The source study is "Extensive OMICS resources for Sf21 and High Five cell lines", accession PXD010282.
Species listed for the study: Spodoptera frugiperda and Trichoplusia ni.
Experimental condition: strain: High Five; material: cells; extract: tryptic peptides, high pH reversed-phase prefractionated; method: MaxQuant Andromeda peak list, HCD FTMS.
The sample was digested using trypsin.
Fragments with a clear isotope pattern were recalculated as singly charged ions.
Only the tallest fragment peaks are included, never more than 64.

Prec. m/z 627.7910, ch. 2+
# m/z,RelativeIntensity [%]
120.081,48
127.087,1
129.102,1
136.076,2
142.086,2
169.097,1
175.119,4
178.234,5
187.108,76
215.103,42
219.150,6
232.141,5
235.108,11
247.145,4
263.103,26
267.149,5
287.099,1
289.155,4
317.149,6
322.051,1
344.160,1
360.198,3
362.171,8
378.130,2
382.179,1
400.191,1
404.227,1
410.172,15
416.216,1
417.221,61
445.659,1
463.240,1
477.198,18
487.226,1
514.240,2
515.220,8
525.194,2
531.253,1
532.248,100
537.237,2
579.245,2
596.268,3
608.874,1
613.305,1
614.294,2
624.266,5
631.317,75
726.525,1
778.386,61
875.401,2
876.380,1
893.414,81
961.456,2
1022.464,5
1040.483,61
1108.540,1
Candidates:
  DVFDFVN[Deamidated]GQGR | 99%
Theoretical neutral mass: 1253.5677 Da
Cleavages seen: 9 of 10
Source protein: Leukotriene A-4 hydrolase isoform X1 (LOC113504874, A0A7E5WQX7)
Location: 591-601
Order not shown by the fragments: D1-V2
Peaks accounted for: {"imm. F": 120.081, "y1": 175.119, "a2": 187.108, "b2": 215.103, "int. VF-28": 219.150, "y2": 232.141, "int. FD-28": 235.108, "int. VF": 247.145, "int. FD": 263.103, "b3-18": 344.160, "y3": 360.198, "b3": 362.171, "y4-17": 400.191, "int. FDF": 410.172, "y4": 417.221, "b4": 477.198, "y5-17": 515.220, "y5": 532.248, "a5": 596.268, "y6-17": 614.294, "b5": 624.266, "y6": 631.317, "y7": 778.386, "y8-18": 875.401, "y8-17": 876.380, "y8": 893.414, "y9-18": 1022.464, "y9": 1040.483}